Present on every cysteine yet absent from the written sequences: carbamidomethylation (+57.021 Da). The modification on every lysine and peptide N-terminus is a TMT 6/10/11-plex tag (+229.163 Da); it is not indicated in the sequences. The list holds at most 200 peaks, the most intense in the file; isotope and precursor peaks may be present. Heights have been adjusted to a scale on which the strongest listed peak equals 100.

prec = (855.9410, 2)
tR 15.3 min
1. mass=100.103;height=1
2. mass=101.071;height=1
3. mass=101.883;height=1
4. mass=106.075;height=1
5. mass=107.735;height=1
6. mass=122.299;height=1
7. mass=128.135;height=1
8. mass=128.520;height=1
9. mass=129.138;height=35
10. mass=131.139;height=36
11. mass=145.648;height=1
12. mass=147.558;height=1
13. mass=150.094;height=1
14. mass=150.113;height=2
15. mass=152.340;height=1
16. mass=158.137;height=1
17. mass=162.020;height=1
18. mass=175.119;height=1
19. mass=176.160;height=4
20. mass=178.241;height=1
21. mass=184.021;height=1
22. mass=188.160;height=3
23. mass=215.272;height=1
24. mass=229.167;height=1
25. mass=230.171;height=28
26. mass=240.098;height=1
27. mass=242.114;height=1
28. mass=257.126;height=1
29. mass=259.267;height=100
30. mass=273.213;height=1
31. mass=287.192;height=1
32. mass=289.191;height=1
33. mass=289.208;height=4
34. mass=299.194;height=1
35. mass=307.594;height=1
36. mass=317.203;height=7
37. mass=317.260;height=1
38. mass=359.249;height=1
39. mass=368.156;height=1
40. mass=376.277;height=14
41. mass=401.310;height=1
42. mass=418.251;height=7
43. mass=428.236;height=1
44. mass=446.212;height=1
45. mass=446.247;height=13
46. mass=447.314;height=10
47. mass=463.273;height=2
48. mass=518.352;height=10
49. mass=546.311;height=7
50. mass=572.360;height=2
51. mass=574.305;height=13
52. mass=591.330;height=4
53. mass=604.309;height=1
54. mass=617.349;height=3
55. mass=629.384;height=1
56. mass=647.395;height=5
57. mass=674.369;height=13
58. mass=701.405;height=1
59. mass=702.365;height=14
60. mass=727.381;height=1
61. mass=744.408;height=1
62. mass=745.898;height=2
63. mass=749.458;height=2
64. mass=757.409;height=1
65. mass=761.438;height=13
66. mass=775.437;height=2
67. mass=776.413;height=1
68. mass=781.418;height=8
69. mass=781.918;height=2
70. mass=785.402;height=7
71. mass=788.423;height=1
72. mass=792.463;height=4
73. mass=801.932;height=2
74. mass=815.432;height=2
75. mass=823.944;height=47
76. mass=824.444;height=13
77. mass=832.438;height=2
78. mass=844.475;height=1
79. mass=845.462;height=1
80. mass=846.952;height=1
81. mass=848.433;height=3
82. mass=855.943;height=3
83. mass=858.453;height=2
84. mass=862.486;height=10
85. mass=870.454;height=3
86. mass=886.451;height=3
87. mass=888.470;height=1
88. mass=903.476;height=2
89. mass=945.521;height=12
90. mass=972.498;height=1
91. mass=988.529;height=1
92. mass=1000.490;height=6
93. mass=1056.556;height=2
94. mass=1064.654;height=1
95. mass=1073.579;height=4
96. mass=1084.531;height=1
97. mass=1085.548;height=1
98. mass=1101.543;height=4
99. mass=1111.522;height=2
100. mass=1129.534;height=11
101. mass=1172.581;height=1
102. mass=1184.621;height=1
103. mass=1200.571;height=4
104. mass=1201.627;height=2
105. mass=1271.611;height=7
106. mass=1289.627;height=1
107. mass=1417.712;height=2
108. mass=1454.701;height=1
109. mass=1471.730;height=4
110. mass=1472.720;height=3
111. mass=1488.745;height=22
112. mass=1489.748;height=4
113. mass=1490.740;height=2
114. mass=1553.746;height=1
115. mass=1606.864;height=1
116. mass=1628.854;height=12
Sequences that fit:
1. SEQQM[Oxidation]TNEAAK: 0.99
PTMs: oxidation on M5; Theoretical neutral mass: 1709.8660 Da; Mass error: +0.8 ppm; Share of listed intensity explained: 59%; Backbone bonds with an ion: 10 of 10; From protein: Coproheme decarboxylase (chdC, P39645); Residues: 2-12; Residues whose order the peaks leave open: none
Annotated peaks:
* 101.071 = Imm-Q
* 128.135 = tag reporter
* 129.138 = tag reporter
* 131.139 = tag reporter
* 230.171 = whole tag
* 289.208 = a1+
* 317.203 = b1+
* 359.249 = y1-NH3+
* 376.277 = y1+
* 418.251 = a2+
* 428.236 = b2-H2O+
* 446.247 = b2+
* 447.314 = y2+
* 518.352 = y3+
* 546.311 = a3+
* 574.305 = b3+
* 629.384 = y4-H2O+
* 647.395 = y4+
* 674.369 = a4+
* 702.365 = b4+
* 744.408 = y5-NH3+
* 761.438 = y5+
* 785.402 = b5-CH4SO+
* 823.944 = parent-CH4SO++
* 824.444 = parent-CH4SO++ M+1
* 844.475 = y6-H2O+
* 845.462 = y6-NH3+
* 855.943 = parent++
* 862.486 = y6+
* 886.451 = b6-CH4SO+
* 945.521 = y7-CH4SO+
* 1000.490 = b7-CH4SO+
* 1073.579 = y8-CH4SO+
* 1129.534 = b8-CH4SO+
* 1200.571 = b9-CH4SO+
* 1271.611 = b10-CH4SO+

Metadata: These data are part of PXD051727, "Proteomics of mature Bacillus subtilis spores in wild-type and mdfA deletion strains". The sample was prepared from Bacillus subtilis PY79. Sample details: strain: PY79; material: mature spores; extract: high pH reversed-phase peptide fraction; fraction: 1. Peptides were produced with trypsin as the protease. Analysis was carried out on Orbitrap Fusion.